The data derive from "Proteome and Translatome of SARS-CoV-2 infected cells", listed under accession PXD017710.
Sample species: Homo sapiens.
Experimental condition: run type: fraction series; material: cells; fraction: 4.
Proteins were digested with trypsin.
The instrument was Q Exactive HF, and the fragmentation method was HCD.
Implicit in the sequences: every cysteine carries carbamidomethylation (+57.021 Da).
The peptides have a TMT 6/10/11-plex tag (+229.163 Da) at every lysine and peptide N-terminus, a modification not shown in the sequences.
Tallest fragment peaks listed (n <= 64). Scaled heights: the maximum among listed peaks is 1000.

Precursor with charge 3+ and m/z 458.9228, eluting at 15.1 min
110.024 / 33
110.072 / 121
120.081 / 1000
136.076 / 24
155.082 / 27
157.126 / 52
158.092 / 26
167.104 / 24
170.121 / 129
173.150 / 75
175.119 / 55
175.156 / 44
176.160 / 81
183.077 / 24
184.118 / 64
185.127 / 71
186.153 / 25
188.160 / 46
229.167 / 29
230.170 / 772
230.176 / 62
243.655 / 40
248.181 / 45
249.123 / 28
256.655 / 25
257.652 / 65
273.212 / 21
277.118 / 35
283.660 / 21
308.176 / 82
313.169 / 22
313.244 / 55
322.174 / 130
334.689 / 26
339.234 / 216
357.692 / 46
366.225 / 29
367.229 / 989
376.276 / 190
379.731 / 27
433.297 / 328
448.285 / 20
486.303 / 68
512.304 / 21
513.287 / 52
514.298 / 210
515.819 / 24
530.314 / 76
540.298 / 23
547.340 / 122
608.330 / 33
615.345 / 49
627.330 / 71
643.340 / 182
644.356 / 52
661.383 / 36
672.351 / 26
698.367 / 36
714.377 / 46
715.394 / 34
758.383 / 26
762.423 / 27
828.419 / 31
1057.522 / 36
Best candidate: HFEANNGK (99%)
Modifications: only the fixed ones
Precursor error: +0.6 ppm
Matched intensity: 76%
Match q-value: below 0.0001
From protein: Leucine--tRNA ligase, cytoplasmic (LARS1, Q9P2J5)
Protein positions: 958-965
Peak annotations:
110.072	immonium H
120.081	immonium F
184.118	b1^2
230.170	tag ion
249.123	internal-FE-28
257.652	b2^2
277.118	internal-FE
313.169	b3-18^2
322.174	b3^2
339.234	a1
357.692	b4^2
367.229	b1
376.276	y1
433.297	y2
486.303	a2
514.298	b2
530.314	y3-17
547.340	y3
615.345	a3
643.340	b3
644.356	y4-17
661.383	y4
714.377	b4
715.394	y5-17
828.419	b5